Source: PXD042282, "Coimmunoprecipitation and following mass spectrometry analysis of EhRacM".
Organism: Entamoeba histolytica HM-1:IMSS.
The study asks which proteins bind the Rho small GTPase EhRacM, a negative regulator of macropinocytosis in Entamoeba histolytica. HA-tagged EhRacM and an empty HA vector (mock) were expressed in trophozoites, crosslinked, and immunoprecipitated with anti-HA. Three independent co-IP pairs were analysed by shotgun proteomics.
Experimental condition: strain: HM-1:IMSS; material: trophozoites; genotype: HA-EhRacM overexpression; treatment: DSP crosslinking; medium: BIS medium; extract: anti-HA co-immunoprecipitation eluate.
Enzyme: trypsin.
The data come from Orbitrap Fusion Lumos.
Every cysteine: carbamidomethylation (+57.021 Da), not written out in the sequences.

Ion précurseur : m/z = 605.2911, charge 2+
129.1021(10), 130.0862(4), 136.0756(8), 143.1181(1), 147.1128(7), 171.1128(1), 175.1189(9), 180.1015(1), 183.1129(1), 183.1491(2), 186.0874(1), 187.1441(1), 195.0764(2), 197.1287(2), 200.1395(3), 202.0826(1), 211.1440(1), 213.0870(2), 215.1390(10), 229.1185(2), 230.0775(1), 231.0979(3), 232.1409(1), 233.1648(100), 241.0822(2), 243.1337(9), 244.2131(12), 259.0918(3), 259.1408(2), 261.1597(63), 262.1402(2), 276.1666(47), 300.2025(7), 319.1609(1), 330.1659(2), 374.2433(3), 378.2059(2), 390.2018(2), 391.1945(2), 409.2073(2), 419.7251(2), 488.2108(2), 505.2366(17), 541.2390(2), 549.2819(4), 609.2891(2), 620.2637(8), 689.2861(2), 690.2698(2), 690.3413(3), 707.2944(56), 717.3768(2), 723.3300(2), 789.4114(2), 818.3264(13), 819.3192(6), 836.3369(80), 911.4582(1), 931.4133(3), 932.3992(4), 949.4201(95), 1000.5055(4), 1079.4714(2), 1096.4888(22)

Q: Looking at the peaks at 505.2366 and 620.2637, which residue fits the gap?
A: The distance between the peaks is 115.0271, which fits the residue mass of aspartate (D), 115.0269.

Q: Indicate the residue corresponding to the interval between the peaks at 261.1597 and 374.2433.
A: Measured gap 113.0836 versus residue mass 113.0841: a match to leucine or isoleucine (L/I).

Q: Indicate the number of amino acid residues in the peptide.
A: 10 residues long.

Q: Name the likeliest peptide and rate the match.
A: IFIESDNDTR
Probability: 0.99

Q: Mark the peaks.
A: 175.1189 y1; 276.1666 y2; 391.1945 y3; 505.2366 y4; 620.2637 y5; 707.2944 y6; 836.3369 y7; 949.4201 y8; 1096.4888 y9; 261.1597 b2; 374.2433 b3; 259.1408 y2-17; 488.2108 y4-17; 689.2861 y6-18; 690.2698 y6-17; 818.3264 y7-18; 819.3192 y7-17; 931.4133 y8-18; 932.3992 y8-17; 1079.4714 y9-17; 233.1648 a2; 202.0826 internal-DN-28; 215.1390 internal-IE-28; 230.0775 internal-DN; 243.1337 internal-IE; 330.1659 internal-IES; 390.2018 internal-FIE